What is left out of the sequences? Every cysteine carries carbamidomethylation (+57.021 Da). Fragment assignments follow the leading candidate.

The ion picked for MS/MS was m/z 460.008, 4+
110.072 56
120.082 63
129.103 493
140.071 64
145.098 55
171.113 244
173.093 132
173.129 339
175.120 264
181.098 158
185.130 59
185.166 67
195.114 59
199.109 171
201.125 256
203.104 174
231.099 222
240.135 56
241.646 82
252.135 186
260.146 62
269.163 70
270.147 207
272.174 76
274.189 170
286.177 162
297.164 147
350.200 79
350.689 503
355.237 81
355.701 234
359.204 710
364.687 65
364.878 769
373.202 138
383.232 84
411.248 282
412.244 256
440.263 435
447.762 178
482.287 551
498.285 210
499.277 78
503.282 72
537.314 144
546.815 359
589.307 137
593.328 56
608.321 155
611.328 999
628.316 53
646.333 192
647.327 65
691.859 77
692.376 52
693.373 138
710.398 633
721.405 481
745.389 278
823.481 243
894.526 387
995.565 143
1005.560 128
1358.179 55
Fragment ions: 175.120 = y(1) | 274.189 = y(2) | 411.248 = y(3) | 482.287 = y(4) | 241.646 = y(4) 2+ | 611.328 = y(5) | 710.398 = y(6) | 355.701 = y(6) 2+ | 823.481 = y(7) | 412.244 = y(7) 2+ | 894.526 = y(8) | 447.762 = y(8) 2+ | 995.565 = y(9) | 498.285 = y(9) 2+ | 546.815 = y(10) 2+ | 364.878 = y(10) 3+ | 260.146 = b(2) | 646.333 = b(5) | 745.389 = b(6) | 373.202 = b(6) 2+ | 297.164 = y(5)-H2O 2+ | 692.376 = y(6)-H2O | 693.373 = y(6)-NH3 | 499.277 = b(4)-H2O | 628.316 = b(5)-H2O | 364.687 = b(6)-NH3 2+ | 145.098 = internal-TA-CO | 171.113 = internal-PT-CO | 173.093 = internal-TA | 181.098 = internal-PT-H2O | 185.130 = internal-AL | 199.109 = internal-PT | 252.135 = internal-PTA-H2O | 270.147 = internal-PTA | 286.177 = internal-TAL | 383.232 = internal-PTAL | 110.072 = imm. H
Best match: KMKEEVPTALVEAHVR
Posterior probability: 99%
Chemical formula: C80H137N23O24S
Matched intensity: 62%
Cleavages seen: 12 of 15
Source protein: SWI/SNF complex subunit SMARCC2 (SMARCC2, Q8TAQ2)
Protein positions: 702-717
Residues whose order the peaks leave open: K1-M2, K3-E5

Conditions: Taxon: Homo sapiens. Ion dissociation was performed by HCD.